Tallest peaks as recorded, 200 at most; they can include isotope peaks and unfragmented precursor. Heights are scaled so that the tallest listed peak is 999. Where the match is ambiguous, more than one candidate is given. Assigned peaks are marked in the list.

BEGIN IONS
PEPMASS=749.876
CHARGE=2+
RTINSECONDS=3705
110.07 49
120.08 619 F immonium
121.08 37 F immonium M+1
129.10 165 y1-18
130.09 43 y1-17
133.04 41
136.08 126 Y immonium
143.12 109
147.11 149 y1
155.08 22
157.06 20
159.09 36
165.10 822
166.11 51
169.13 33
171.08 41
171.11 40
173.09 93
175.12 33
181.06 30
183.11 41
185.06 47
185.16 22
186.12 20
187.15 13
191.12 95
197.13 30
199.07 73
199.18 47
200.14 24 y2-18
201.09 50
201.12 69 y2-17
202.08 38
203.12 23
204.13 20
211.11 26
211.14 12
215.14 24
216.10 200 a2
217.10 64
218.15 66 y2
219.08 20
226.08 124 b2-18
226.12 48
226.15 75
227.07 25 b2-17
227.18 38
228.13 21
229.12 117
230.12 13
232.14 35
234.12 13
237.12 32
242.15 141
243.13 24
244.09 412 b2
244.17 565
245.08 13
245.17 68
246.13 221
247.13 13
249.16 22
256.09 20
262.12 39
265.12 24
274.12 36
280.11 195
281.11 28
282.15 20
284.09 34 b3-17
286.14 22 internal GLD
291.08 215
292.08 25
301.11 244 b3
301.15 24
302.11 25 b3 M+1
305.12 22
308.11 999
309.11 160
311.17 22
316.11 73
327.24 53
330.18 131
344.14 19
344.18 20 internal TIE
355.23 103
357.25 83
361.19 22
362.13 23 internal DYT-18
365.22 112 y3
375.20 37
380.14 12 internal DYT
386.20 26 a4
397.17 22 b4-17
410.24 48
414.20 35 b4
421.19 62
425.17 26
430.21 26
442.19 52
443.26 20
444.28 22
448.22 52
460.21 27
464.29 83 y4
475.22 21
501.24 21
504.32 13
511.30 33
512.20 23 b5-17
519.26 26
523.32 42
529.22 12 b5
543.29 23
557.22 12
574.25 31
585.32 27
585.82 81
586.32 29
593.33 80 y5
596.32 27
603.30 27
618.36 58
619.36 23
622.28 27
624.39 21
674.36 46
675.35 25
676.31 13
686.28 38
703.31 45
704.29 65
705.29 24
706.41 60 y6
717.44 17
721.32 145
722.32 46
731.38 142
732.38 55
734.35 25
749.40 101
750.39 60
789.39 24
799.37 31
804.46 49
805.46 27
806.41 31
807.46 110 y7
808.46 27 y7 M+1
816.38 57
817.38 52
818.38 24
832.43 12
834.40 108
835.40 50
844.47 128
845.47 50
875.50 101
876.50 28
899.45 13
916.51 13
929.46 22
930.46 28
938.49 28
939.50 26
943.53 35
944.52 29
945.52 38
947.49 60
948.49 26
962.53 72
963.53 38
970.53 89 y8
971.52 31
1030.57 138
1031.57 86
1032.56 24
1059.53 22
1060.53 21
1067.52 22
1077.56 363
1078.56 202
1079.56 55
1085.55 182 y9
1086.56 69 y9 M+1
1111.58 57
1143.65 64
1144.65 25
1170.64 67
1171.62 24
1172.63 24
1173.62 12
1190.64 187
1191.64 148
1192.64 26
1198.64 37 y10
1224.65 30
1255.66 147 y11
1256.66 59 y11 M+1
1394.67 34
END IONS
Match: NEGLDYTIEVFAK (confidence 99%)
Modified residues: none; Cleavages seen: 11 of 12; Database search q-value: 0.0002; From protein: Uncharacterized protein (PSYICH_LOCUS9320, A0A9P0CUV9); Protein positions: 122-134; Precursor neutral mass: 1497.737 Da; Residues the ladder does not order: N1-E2

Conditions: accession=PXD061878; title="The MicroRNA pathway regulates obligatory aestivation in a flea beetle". The origin of the sample is Psylliodes chrysocephalus. Sample details: material: whole body, adult females (pool of 4). The peptides result from digestion with trypsin. Run on Q Exactive, fragmented with HCD.